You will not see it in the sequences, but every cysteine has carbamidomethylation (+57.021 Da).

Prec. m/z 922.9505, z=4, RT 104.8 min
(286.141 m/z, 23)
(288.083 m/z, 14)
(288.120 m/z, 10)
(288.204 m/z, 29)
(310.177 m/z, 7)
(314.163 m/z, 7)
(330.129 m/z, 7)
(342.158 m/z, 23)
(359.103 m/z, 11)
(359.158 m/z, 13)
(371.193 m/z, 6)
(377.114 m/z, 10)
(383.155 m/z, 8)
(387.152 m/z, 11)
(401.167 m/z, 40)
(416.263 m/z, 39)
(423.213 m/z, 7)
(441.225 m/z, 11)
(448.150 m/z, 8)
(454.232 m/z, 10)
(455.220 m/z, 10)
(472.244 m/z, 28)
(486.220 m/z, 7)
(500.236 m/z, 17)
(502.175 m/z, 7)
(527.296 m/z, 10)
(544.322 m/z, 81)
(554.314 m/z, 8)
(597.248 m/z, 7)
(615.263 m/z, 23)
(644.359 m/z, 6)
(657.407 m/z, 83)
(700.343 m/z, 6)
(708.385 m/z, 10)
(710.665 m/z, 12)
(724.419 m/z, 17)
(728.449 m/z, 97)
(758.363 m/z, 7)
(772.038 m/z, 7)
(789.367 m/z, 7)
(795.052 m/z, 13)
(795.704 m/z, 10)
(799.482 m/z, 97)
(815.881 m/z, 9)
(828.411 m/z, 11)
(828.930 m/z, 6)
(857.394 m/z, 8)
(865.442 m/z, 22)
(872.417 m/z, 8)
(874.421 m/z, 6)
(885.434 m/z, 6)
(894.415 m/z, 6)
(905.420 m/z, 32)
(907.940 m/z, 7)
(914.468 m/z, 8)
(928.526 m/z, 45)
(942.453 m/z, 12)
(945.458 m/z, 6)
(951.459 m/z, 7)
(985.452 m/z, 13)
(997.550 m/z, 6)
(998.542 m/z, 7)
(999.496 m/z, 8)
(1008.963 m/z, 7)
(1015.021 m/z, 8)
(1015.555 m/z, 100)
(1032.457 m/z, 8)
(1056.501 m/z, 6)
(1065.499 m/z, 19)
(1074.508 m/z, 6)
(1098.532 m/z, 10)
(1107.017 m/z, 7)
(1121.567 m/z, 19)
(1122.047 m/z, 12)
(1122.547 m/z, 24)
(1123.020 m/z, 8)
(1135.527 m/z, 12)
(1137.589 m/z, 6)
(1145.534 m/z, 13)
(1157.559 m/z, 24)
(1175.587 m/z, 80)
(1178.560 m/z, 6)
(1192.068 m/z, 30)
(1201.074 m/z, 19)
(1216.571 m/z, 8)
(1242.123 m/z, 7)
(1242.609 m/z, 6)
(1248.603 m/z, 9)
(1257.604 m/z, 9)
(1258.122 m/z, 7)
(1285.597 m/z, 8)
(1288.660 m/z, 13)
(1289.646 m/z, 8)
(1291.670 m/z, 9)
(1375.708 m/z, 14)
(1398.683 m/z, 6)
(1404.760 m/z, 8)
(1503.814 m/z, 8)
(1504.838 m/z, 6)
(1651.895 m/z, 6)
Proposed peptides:
  LGDDVDLEQIAAESHGHVGADLASLCSEAALQQIR (prob. 0.99)
Mods: only the fixed ones; Formula: C154H250N46O57S; Precursor error: -1.9 ppm; Intensity explained: 70%; Protein: vesicle-fusing ATPase (ter94, Q2V0H5); Measured neutral mass: 3687.773 Da; Residues whose order the peaks leave open: L1-D3, L7-E8, A11-H17, V18-D21, I34-R35
Matched peaks:
- 288.204: y2
- 416.263: y3
- 544.322: y4
- 657.407: y5
- 728.449: y6
- 799.482: y7
- 928.526: y8
- 1015.555: y9
- 1175.587: y10
- 1288.660: y11
- 1375.708: y12
- 286.141: b3
- 401.167: b4
- 500.236: b5
- 615.263: b6
- 857.394: b8
- 985.452: b9
- 1098.532: b10
- 894.415: b17^2
- 1065.499: b21^2
- 710.665: b21^3
- 1122.047: b22^2
- 1157.559: b23^2
- 772.038: b23^3
- 1201.074: b24^2
- 1257.604: b25^2
- 527.296: y4-NH3
- 997.550: y9-H2O
- 998.542: y9-NH3
- 828.930: y15-H2O^2
- 383.155: b4-H2O
- 597.248: b6-H2O
- 1056.501: b21-H2O^2
- 1192.068: b24-H2O^2
- 1248.603: b25-H2O^2
- 472.244: a5
- 288.083: int GDD
- 288.120: int AES
- 330.129: int DDV
- 359.103: int CSE-H2O
- 359.158: int AAES
- 371.193: int LEQ
- 377.114: int CSE
- 387.152: int GDDV
- 448.150: int CSEA
- 486.220: int DLEQ
- 1122.547: b22^2 iso1

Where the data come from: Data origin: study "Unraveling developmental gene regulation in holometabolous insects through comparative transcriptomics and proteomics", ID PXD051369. Biological source: Bombyx mori. Sample conditions: material: whole animal; time: pupa, day 3 post-pupation; stage: pupa. Digestion protease: trypsin. MS/MS on Orbitrap Exploris 480, fragmentation by HCD.